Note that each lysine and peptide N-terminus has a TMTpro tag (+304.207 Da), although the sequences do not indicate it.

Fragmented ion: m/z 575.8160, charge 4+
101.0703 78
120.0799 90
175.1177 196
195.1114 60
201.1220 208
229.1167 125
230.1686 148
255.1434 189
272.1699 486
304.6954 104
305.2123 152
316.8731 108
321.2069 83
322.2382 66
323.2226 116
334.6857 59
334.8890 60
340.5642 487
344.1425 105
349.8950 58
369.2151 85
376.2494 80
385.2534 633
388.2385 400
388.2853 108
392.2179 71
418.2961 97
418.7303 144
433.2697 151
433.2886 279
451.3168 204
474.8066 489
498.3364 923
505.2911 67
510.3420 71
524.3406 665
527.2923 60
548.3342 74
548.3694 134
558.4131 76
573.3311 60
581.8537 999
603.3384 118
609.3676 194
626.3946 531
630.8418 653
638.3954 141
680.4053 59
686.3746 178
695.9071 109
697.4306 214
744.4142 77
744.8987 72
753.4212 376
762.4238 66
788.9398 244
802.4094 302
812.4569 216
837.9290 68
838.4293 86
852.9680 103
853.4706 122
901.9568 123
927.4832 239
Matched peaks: 101.0703 immonium Q, 175.1177 y1, 201.1220 int(DI-28), 229.1167 int(DI), 255.1434 y2-17, 272.1699 y2, 305.2123 intact tag, 344.1425 int(DID), 385.2534 y3, 433.2697 b1, 433.2886 b2(2+), 474.8066 b3-98(2+), 498.3364 y4, 524.3406 b4-98(2+), 573.3311 b4(2+), 581.8537 b5-98(2+), 609.3676 y5-17, 626.3946 y5, 630.8418 b5(2+), 638.3954 b6-98(2+), 680.4053 y6-17, 695.9071 b7-98(2+), 697.4306 y6, 744.8987 b7(2+), 753.4212 b8-98(2+), 788.9398 b9-98(2+), 802.4094 b8(2+), 812.4569 y7, 837.9290 b9(2+), 838.4293 b9(2+) M+1, 852.9680 b10-98(2+), 853.4706 b10-98(2+) M+1, 901.9568 b10(2+), 927.4832 y8
Best hit: QKT[Phospho]VDIDDAQILPR
Chance of being right: 0.99
Chemical formula: C85[13C]14H169N22[15N]4O33P
Theoretical neutral mass: 2299.2434 Da
Explained intensity: 73%
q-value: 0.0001
Observed mass: 2299.235 Da
Stretches of unproven order: T3-V4

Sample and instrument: TMT-labelled peptides enriched for phosphopeptides (pS/pT/pY), fractionated, analysed by LC-MS with a 180 min gradient. Sample details: fraction: 7. Proteolysis: trypsin. Fragmentation technique: HCD.